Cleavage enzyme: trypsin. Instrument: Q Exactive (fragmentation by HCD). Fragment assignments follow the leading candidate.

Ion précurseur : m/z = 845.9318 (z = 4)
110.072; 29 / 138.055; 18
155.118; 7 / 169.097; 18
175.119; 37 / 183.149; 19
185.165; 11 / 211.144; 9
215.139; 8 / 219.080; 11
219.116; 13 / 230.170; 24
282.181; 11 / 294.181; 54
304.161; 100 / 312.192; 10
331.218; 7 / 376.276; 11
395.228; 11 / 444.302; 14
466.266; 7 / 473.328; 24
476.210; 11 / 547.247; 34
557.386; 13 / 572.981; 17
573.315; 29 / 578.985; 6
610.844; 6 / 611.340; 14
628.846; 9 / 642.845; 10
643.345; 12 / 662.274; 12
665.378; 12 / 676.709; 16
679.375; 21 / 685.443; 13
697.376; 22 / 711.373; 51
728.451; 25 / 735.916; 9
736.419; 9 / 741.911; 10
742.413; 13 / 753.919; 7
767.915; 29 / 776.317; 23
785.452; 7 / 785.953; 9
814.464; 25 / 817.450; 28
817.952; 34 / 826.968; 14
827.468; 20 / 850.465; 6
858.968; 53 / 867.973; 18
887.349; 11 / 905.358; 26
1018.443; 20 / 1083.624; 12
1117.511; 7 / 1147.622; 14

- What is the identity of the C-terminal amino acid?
  Arginine (R)

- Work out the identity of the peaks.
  [(175.119, "y1 +R"), (304.161, "y2 +E"), (476.210, "y4 +GD"), (547.247, "y5 +A"), (662.274, "y6 +D"), (776.317, "y7 +N"), (905.358, "y8 +E"), (1018.443, "y9 +I"), (1117.511, "y10 +V"), (331.218, "b1 +[TMT6plex]-T"), (444.302, "b2 +I"), (557.386, "b3 +L"), (685.443, "b4 +Q"), (1147.622, "b8"), (642.845, "b9++ +H"), (711.373, "b10++ +H"), (767.915, "b11++ +I"), (817.450, "b12++ +V"), (867.973, "b13++ +T"), (578.985, "b13+++"), (611.340, "b14+++ +P"), (887.349, "y8-H2O"), (814.464, "b5-H2O"), (1083.624, "b8-CH4SO"), (858.968, "b13-H2O++"), (183.149, "internal PL-CO"), (211.144, "internal PL"), (215.139, "internal LT"), (219.080, "internal AM[Oxidation]"), (294.181, "internal TPL-H2O"), (312.192, "internal TPL"), (110.072, "immonium H"), (230.170, "tag ion"), (643.345, "b9++ isotope"), (817.952, "b12++ isotope")]

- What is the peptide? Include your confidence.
  [TMT6plex]-TILQM[Oxidation]SLDHHIVTPLTAM[Oxidation]VIENDAGDER (confidence 0.99)

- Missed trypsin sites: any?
  No, none.

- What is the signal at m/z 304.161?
  It is y2 at m/z 304.161: the last 2 residues (ER), charge 1+.